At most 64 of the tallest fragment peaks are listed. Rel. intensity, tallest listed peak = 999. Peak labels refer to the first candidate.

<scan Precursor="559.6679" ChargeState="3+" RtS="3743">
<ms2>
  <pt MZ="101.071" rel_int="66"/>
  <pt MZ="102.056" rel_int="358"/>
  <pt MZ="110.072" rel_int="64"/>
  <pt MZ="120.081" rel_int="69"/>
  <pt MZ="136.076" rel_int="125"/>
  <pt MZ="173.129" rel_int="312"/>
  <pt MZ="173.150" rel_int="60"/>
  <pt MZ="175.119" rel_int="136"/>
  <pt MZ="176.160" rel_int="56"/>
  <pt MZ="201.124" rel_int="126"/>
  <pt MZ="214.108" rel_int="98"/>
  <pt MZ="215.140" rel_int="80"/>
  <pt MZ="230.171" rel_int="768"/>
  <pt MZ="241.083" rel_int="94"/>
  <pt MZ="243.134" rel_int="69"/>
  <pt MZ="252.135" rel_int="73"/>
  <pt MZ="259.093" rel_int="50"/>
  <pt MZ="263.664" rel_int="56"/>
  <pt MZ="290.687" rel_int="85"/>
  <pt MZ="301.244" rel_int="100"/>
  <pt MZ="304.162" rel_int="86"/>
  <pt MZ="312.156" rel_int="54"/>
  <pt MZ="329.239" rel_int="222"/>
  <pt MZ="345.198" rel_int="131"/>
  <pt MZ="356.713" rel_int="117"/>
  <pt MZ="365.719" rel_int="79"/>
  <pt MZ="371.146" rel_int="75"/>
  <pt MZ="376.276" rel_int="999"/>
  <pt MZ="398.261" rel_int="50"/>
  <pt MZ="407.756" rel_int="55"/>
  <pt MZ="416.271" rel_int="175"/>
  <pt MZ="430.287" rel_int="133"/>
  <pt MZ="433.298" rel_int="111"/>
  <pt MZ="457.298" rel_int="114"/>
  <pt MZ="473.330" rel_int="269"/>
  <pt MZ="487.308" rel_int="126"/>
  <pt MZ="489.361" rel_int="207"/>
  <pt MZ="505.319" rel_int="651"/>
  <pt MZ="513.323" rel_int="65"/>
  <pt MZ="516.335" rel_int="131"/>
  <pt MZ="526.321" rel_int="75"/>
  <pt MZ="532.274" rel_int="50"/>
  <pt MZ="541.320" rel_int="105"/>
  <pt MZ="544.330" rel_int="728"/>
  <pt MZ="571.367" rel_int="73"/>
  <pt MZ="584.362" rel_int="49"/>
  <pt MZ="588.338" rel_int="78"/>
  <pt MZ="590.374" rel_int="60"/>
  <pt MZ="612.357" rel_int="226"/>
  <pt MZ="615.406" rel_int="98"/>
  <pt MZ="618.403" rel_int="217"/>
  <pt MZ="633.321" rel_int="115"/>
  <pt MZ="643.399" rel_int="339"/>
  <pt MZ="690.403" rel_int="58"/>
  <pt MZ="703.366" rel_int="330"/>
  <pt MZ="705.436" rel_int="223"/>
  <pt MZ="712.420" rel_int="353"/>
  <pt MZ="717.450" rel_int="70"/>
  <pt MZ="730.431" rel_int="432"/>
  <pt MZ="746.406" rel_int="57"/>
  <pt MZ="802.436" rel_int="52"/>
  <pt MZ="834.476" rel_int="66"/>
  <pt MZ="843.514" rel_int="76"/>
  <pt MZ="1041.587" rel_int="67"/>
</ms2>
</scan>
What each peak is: 101.071 (immonium Q), 102.056 (immonium E), 173.129 (int(SL-CO)), 201.124 (int(SL)), 215.140 (int(LE-CO)), 230.171 (tag ion), 243.134 (int(LE)), 301.244 (a(1)), 329.239 (b(1)), 376.276 (y(1)), 398.261 (b(2)-H2O), 416.271 (b(2)), 487.308 (y(2)-H2O), 505.319 (y(2)), 516.335 (a(3)), 526.321 (b(3)-H2O), 544.330 (b(3)), 615.406 (a(4)), 618.403 (y(3)), 643.399 (b(4)), 705.436 (y(4)), 712.420 (b(5)-H2O), 730.431 (b(5)), 834.476 (y(5)), 843.514 (b(6)), 1041.587 (b(8)-H2O)
Best hit: (tmt)-VSQVSLESLEK(tmt)
Confidence: 0.99
Mods: a TMT 6/10/11-plex tag on the N-terminus and a TMT 6/10/11-plex tag on K11; Theoretical neutral mass: 1675.9762 Da; Matched intensity: 65%; Backbone bonds with an ion: 10 of 10; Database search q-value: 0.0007; Neutral mass: 1675.982 Da; Residues the ladder does not order: none

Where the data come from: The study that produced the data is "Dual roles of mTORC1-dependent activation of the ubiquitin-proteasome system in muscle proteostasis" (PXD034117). The sample derives from Mus musculus. The sample: material: skeletal muscle. Peptides were generated by digestion with trypsin. Spectra from Q Exactive HF.